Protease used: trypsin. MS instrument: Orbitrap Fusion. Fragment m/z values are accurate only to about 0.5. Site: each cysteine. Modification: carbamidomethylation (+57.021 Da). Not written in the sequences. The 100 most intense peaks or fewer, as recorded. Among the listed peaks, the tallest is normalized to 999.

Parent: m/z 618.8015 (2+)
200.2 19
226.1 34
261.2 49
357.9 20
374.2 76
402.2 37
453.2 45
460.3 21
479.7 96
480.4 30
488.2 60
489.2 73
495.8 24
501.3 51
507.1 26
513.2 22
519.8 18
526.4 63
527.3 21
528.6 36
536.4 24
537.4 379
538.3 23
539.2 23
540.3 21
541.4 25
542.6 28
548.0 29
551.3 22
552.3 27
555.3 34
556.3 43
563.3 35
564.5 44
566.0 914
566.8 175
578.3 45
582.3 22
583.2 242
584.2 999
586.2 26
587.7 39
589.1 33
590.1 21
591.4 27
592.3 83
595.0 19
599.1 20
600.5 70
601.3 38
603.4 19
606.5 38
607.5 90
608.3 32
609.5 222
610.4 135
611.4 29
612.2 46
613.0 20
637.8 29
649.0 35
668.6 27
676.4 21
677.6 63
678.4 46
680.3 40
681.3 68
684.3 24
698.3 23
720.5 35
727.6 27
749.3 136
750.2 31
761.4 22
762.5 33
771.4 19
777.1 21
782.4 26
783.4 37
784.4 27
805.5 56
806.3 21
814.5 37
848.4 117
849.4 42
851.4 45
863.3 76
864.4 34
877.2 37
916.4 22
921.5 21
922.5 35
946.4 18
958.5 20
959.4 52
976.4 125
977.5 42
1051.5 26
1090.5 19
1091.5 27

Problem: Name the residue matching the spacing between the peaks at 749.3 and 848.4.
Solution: The match is valine (V): gap 99.1, residue mass 99.1.

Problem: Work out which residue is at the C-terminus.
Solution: K = lysine.

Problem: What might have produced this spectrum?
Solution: YPQVEMDINK [confident]

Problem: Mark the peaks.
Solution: 374.2 = y3, 460.3 = a4, 479.7 = y8-18^2, 488.2 = b4, 489.2 = y4, 537.4 = y9^2, 609.5 = precursor-18^2, 749.3 = y6, 750.2 = y6 M+1, 848.4 = y7, 849.4 = y7 M+1, 863.3 = b7, 864.4 = b7 M+1, 976.4 = y8 or b8, 1090.5 = b9

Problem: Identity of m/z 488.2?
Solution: m/z 488.2 corresponds to b4, i.e. the first 4 residues (YPQV), charge 1+.

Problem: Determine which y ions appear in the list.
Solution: y3, y4, y6, y7 and y9.

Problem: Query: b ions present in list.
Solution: b4, b7 and b9.

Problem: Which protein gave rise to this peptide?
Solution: Aspartokinase (PTZ04_06140, A0ABT5ULP5), residues 330 to 339 (not unique: other genes encoding it, 2).